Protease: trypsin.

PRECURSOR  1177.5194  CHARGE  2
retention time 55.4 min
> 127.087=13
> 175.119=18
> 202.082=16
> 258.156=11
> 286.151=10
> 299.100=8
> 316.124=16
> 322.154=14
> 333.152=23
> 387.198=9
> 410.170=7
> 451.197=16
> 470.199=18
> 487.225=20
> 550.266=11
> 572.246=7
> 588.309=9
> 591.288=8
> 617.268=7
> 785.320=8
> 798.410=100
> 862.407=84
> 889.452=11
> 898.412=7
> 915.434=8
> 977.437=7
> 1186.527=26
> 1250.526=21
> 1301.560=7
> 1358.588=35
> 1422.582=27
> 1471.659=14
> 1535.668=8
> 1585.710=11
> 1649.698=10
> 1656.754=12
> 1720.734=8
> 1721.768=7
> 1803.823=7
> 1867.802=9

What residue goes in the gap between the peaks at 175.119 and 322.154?
The two peaks differ by 147.035; this matches methionine (M) with oxidation, residue mass 147.035.

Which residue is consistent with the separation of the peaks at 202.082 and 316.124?
The gap is 114.042, which matches asparagine (N), residue mass 114.043.

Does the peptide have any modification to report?
Yes, the peptide bears carbamylation on K4 and oxidation on M20.

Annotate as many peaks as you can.
175.12 -> y1, 322.15 -> y2, 451.20 -> y3, 550.27 -> y4, 862.41 -> y7, 977.44 -> y8, 1250.53 -> y11, 1422.58 -> y13, 1535.67 -> y14, 1649.70 -> y15, 1720.73 -> y16, 1867.80 -> y17, 202.08 -> b2, 316.12 -> b3, 487.23 -> b4, 258.16 -> y2-CH4SO, 387.20 -> y3-CH4SO, 798.41 -> y7-CH4SO, 1186.53 -> y11-CH4SO, 1301.56 -> y12-CH4SO, 1358.59 -> y13-CH4SO, 1471.66 -> y14-CH4SO, 1585.71 -> y15-CH4SO, 1656.75 -> y16-CH4SO, 1803.82 -> y17-CH4SO, 299.10 -> b3-NH3, 470.20 -> b4-NH3, 617.27 -> b5-NH3, 915.43 -> b8-NH3, 286.15 -> internal-NK[Carbamyl]

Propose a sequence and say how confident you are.
1. SNNK[Carbamyl]FANLGDGSEDPSQVEM[Oxidation]R	0.90

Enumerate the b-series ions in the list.
b2, b3 and b4.

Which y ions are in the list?
y1, y2, y3, y4, y7, y8, y11, y13, y14, y15, y16 and y17.